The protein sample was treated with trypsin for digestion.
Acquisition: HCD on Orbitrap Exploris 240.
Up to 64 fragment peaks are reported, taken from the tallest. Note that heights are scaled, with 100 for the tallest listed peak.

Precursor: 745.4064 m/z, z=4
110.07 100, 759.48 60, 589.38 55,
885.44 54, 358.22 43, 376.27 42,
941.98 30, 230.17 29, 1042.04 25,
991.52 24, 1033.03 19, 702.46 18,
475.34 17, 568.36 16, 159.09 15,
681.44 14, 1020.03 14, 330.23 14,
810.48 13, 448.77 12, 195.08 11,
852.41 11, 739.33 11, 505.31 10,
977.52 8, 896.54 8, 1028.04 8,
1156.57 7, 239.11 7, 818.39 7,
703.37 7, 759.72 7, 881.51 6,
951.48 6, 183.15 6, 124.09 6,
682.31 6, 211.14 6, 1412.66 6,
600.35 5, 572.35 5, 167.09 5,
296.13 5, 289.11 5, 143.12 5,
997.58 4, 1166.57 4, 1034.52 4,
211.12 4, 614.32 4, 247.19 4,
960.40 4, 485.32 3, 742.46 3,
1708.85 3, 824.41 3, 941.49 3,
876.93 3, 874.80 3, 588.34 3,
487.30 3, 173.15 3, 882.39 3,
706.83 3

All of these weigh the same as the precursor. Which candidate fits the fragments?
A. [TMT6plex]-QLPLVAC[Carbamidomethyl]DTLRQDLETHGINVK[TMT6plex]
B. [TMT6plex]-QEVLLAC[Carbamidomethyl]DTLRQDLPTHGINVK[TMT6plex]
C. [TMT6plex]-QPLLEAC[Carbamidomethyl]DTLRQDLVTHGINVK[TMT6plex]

Best fit: C
The matched b and y ions number 14 for A, 12 for B and 19 for C.

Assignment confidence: 99%
Labelled peaks: 110.07 Imm-H, 167.09 int(HG-CO), 183.15 int(PL-CO), 195.08 int(HG), 211.12 int(TH-CO), 211.14 int(PL), 230.17 tag ion, 239.11 int(TH), 296.13 int(THG), 330.23 a(1)+, 358.22 b(1)+, 376.27 y(1)+, 448.77 y(6)++, 475.34 y(2)+, 568.36 b(3)+, 572.35 y(3)-NH3+, 589.38 y(3)+, 681.44 b(4)+, 702.46 y(4)+, 742.46 y(5)-NH3+, 759.48 y(5)+, 759.72 b(18)+++, 810.48 b(5)+, 876.93 b(13)-NH3++, 881.51 b(6)+, 885.44 b(13)++, 896.54 y(6)+, 941.98 b(14)++, 991.52 b(15)++, 997.58 y(7)+, 1033.03 b(16)-H2O++, 1042.04 b(16)++, 1156.57 b(8)+